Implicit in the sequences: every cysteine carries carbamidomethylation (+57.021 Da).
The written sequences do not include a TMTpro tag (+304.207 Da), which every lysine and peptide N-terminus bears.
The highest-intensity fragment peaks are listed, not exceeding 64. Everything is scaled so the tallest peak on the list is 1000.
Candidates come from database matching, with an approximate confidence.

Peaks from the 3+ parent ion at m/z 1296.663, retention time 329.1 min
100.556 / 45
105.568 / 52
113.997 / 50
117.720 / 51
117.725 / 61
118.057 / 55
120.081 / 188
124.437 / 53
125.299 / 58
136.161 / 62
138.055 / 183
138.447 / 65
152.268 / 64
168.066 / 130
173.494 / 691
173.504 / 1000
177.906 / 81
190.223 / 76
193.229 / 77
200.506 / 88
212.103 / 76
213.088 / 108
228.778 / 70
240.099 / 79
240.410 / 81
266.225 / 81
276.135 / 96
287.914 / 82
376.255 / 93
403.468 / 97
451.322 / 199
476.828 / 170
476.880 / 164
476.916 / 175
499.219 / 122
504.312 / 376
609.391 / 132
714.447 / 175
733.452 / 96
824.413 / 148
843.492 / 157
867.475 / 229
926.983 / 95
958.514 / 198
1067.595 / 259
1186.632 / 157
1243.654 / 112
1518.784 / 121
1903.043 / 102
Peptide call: AQPLEDLDGFQELFQTPAGASDSVTVEESAK, probability 0.90
Theoretical neutral mass: 3886.9610 Da
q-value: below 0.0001
Protein's organism: Mus musculus
Measured neutral mass: 3886.967 Da
Stretches of unproven order: P3-L4, L7-D8, F10-Q11, E12-Q15, T16-V24, T25-V26, S29-A30
Peak labels:
| m/z | ion |
|---|---|
| 120.081 | immonium F |
| 376.255 | b1 |
| 451.322 | y1 |
| 499.219 | int(PAGASD) |
| 504.312 | b2 |
| 609.391 | y3 |
| 714.447 | b4 |
| 843.492 | b5 |
| 867.475 | y5 |
| 926.983 | y16(2+) |
| 958.514 | b6 |
| 1067.595 | y7 |
| 1186.632 | b8 |
| 1243.654 | b9 |
| 1518.784 | b11 |

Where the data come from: Species: Mus musculus. Digested with trypsin. Spectra were recorded on Orbitrap Fusion using HCD fragmentation.